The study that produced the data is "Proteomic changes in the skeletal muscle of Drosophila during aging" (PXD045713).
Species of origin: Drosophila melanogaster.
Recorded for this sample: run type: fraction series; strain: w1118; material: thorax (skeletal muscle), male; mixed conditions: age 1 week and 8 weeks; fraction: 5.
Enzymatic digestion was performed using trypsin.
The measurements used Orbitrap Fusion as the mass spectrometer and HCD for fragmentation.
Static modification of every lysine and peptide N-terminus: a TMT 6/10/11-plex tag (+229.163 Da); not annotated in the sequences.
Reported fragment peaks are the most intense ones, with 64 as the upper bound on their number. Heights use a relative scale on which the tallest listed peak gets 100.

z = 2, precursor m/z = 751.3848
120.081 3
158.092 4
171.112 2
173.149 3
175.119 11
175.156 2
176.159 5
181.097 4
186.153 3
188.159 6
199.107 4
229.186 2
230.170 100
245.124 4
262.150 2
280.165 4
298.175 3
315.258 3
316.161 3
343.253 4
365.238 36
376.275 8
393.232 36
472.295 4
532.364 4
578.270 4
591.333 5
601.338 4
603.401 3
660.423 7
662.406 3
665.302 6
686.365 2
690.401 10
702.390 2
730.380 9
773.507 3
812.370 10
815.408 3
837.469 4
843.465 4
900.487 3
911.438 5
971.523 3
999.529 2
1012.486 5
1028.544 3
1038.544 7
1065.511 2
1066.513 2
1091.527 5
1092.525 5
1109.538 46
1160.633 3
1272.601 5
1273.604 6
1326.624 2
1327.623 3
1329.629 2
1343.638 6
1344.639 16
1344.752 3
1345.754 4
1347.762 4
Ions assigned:
- 175.119: y1+
- 262.150: y2+
- 578.270: y6+
- 665.302: y7+
- 812.370: y8+
- 911.438: y9+
- 1012.486: y10+
- 1109.538: y11+
- 393.232: b1+
- 591.333: b3+
- 690.401: b4+
- 837.469: b5+
- 1038.544: b8+
- 158.092: y1-NH3+
- 245.124: y2-NH3+
- 316.161: y3-NH3+
- 1091.527: y11-H2O+
- 365.238: a1+
- 662.406: a4+
- 171.112: int(PT-CO)
- 181.097: int(PT-H2O)
- 199.107: int(PT)
- 280.165: int(PTV-H2O)
- 298.175: int(PTV)
- 120.081: immonium F
- 230.170: whole tag
- 1092.525: y11-H2O+ isotope
Proposed peptide: YPTVFSGGMASR
ID confidence: 99%
Monoisotopic mass: 1500.7598 Da; Precursor error: -3.2 ppm; Explained intensity: 69%; Taxon: Drosophila melanogaster; Observed mass: 1500.755 Da
Probably co-isolated: IEEEIGAGVK (2+), giving y1+ 376.275, b2+ 472.295, y3+ 532.364, b3+ 601.338, y4+ 603.401, y5+ 660.423, b4+ 730.380, y6+ 773.507, b5+ 843.465, b6+ 900.487, b7+ 971.523, b8+ 1028.544, y9+ 1160.633